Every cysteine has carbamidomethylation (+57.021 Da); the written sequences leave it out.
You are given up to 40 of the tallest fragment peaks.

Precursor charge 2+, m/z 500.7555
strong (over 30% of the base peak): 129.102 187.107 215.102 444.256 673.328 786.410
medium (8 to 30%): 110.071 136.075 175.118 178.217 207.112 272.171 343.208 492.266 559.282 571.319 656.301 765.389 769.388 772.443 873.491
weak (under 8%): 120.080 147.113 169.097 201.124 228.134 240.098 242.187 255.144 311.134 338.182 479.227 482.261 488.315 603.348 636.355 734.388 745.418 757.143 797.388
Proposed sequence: DVLNDTAPR (99%)
Modifications: none | Formula: C41H69N13O16 | Error: -2.1 ppm | Matched intensity: 63% | Backbone bonds with an ion: 7 of 8 | Taxon: Homo sapiens | Neutral mass: 999.496 Da
Peak labels: 175.118: y1; 272.171: y2; 343.208: y3; 444.256: y4; 559.282: y5; 673.328: y6; 786.410: y7; 215.102: b2; 255.144: y2-NH3; 656.301: y6-NH3; 769.388: y7-NH3; 187.107: a2; 169.097: internal AP; 228.134: internal LN

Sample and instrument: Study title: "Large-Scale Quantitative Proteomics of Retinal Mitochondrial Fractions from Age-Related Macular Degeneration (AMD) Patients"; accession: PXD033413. The sample originates from Homo sapiens. The sample: material: retinal pigment epithelium, organelle-enriched fraction; clinical group: no AMD (Minnesota Grading System stage 1). The proteins underwent trypsin digestion. The instrument used was Orbitrap Fusion Lumos.